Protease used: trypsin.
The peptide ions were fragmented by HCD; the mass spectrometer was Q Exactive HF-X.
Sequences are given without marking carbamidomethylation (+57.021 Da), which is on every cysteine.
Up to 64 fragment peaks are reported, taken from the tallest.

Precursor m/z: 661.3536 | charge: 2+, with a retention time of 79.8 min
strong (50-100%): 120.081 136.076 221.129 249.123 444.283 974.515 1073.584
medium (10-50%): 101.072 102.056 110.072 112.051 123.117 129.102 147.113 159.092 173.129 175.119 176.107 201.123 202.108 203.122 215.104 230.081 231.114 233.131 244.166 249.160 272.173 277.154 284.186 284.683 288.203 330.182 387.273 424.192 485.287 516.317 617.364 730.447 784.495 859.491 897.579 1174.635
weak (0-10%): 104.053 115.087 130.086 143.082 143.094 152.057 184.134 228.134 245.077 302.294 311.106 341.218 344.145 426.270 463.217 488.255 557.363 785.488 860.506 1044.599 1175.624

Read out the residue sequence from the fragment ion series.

The precursor at m/z 661.3536 with charge 2+ has a neutral mass of 1320.693 Da.

y ions, from the C-terminus, starting at water plus a proton (19.018):
y1 175.119: +156.101 = R
y2 288.203: +113.084 = L/I
y3 387.273: +99.070 = V
y4 516.317: +129.044 = E
y5 617.364: +101.047 = T
y6 730.447: +113.083 = L/I
y7 859.491: +129.044 = E
y8 974.515: +115.024 = D
y9 1073.584: +99.069 = V
y10 1174.635: +101.051 = T
From the last y ion to the whole peptide (MH+): 147.06 = F

b ions read from the N-terminal end; the starting point is a proton (1.007):
b2 249.123: +248.116 = a gap that fits F + T (order open)
b4 463.217: +214.094 = a gap that fits D + V (order open)

The spectrum matches FTVDELTEVIR, whose calculated mass is 1320.693 Da. These steps cannot tell L from I.

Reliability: high
Identified fragments: imm F = 120.081; y8 = 974.515; a2 = 221.129; y9 = 1073.584; b2 = 249.123; b2-H2O = 231.114; y5 = 617.364; y6 = 730.447; y1 = 175.119; y7 = 859.491; internal TV-CO = 173.129; internal TV = 201.123; b3-H2O = 330.182; y10 = 1174.635; internal VD = 215.104; imm E = 102.056; y4 = 516.317; y2 = 288.203; y3 = 387.273; b4 = 463.217; internal VDE = 344.145; internal DE = 245.077
Probably mixed in: LYM[Oxidation]INLIPSLK/2 at m/z 660.88, with y1 = 147.113; b2 = 277.154; b3 = 424.192; y4 = 444.283; y5 = 557.363; y7 = 784.495; y8 = 897.579